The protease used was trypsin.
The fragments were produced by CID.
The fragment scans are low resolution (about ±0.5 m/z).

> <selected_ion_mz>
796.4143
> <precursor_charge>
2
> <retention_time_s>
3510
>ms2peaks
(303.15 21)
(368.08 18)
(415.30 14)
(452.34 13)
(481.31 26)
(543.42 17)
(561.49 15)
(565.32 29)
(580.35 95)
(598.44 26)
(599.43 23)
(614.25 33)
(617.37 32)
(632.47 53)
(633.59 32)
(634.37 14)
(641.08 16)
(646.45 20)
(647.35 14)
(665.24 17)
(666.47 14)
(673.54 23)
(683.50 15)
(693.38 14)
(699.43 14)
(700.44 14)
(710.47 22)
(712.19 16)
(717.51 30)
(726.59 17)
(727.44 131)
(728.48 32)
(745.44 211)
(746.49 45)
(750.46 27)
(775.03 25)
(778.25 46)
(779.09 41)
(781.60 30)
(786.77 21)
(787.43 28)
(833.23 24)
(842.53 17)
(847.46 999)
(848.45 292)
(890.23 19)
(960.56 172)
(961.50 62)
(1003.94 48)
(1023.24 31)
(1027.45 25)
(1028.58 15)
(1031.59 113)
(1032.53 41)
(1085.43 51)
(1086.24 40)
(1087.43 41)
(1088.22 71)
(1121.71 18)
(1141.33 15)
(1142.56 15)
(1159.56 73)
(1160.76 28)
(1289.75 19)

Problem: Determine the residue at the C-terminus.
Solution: Arginine, written R.

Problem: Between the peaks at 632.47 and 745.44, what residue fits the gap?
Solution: Peak-to-peak difference 112.97; matches leucine or isoleucine (L/I), residue mass 113.08.

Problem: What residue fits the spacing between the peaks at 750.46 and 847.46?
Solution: They sit 97.00 apart, and that matches proline (P) (residue mass 97.05).

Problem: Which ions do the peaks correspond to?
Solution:
* 303.15 = y2 +QR
* 565.32 = y4 +FD
* 693.38 = y5 +Q
* 750.46 = y6 +G
* 847.46 = y7 +P
* 960.56 = y8 +L
* 1031.59 = y9 +A
* 1159.56 = y10 +Q
* 580.35 = y10 2+
* 673.54 = y12 2+ +SV
* 632.47 = b6
* 745.44 = b7 +L
* 842.53 = b8 +P
* 1289.75 = b12
* 727.44 = b7-H2O
* 717.51 = a7
* 787.43 = parent-H2O 2+
* 746.49 = b7 iso1
* 848.45 = y7 iso1
* 961.50 = y8 iso1
* 1032.53 = y9 iso1

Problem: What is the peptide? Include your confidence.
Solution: VFSVQALPGQFDQR [99%]

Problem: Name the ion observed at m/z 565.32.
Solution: m/z 565.32 is due to y4, that is, the last 4 residues (FDQR), charge 1+.

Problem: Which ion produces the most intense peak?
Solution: The annotation at m/z 847.46 is y7, which stands for the last 7 residues (PGQFDQR), charge 1+.

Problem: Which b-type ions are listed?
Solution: b6, b7, b8 and b12.